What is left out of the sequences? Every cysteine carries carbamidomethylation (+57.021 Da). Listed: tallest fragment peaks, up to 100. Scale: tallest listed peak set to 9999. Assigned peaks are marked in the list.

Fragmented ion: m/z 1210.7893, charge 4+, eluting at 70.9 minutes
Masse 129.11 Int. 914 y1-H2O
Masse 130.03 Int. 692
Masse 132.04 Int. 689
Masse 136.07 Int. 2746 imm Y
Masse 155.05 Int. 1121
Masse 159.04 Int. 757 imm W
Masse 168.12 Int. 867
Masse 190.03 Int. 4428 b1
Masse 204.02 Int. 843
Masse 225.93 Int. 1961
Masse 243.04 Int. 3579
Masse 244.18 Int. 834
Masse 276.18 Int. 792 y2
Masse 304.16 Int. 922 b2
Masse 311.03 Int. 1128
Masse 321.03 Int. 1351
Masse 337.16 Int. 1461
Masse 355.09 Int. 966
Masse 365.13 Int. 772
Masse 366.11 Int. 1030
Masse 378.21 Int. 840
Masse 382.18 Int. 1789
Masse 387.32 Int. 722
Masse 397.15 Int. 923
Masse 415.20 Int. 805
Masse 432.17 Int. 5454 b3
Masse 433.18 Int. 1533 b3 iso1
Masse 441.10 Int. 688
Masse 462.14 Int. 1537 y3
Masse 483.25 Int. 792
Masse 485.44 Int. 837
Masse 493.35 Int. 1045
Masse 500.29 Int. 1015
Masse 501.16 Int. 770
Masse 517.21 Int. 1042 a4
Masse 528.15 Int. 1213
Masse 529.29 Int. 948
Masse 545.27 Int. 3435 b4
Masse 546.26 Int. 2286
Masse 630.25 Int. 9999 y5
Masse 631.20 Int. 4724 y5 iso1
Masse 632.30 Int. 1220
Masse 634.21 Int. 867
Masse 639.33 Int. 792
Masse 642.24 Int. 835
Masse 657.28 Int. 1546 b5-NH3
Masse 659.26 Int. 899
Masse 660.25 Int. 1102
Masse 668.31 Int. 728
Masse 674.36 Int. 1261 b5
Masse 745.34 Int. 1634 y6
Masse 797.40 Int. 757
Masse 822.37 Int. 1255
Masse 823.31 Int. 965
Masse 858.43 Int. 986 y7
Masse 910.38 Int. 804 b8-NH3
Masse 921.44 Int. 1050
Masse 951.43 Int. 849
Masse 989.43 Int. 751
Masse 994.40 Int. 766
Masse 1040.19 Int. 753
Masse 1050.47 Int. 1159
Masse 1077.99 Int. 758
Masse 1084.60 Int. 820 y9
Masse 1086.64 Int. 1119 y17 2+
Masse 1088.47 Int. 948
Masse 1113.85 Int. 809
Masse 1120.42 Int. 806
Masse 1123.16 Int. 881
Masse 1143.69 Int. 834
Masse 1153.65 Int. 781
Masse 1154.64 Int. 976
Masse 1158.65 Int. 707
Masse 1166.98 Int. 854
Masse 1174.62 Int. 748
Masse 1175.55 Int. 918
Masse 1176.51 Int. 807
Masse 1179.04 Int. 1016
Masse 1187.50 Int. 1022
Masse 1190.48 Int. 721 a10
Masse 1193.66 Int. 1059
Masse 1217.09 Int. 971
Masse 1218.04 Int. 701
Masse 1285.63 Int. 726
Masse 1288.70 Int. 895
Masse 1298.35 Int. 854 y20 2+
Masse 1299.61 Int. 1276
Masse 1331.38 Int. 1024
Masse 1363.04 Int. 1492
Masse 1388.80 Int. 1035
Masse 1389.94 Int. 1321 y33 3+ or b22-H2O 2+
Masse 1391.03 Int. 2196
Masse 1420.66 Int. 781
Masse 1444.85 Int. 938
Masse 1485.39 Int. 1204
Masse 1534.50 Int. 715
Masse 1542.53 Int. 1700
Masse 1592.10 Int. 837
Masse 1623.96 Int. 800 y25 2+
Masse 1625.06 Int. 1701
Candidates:
1) (ac)-M(ox)NQIEPGVQYNYVYDEDEYM(ox)IQEEEWDRDLLLDPAWEK (high, 90%)
Modifications: acetylation on the N-terminus, oxidation on M1 and oxidation on M20 | Monoisotopic mass: 4839.1157 Da | Mass error: +2.6 ppm | Matched intensity: 39% | Protein: Alpha-actinin-2 (ACTN2, P35609) | Location: 1-38 | Neutral mass: 4839.128 Da | Order not fixed by the main ion series: P6-V13, Y14-E18, Y19-I21, Q22-D29, P34-A35, E37-K38

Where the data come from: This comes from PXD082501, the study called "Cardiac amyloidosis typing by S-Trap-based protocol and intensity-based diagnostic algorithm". Derived from Homo sapiens. Conditions of this sample: material: endomyocardial biopsy, amyloid-rich microdissected area; clinical group: cardiac amyloidosis; extract: S-Trap tryptic digest. Enzyme: trypsin. Peptides were fragmented with HCD and the spectra were recorded on Orbitrap Fusion. Expect fragment mass errors of up to 0.5 m/z.